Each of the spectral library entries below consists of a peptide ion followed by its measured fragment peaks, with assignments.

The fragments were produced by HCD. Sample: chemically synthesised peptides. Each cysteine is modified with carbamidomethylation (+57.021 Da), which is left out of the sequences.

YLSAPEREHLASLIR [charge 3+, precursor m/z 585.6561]
136.076 <16%> imm Y
175.119 <2%> y_1
249.160 <29%> a_2
277.155 <10%> b_2
346.176 <2%> b_3-H2O
360.199 <1%>
364.187 <2%> b_3
398.755 <2%>
417.213 <1%> b_4-H2O
440.918 <1%>
473.285 <1%>
485.751 <1%>
488.323 <1%> y_4
493.607 <2%> y_13^3
528.268 <2%>
531.303 <2%> y_14^3
542.265 <2%> b_9^2
547.827 <1%> y_9^2
559.357 <4%> y_5
579.653 <4%> p-H2O^3
579.987 <5%> p-NH3^3
598.807 <1%> b_10^2
652.362 <1%> y_11-NH3^2
660.873 <24%> y_11^2
672.441 <2%> y_6
696.392 <10%> y_12^2
730.903 <2%> y_13-H2O^2
731.400 <3%> y_13-NH3^2
739.907 <100%> y_13^2
796.450 <11%> y_14^2
Est. probability: 0.99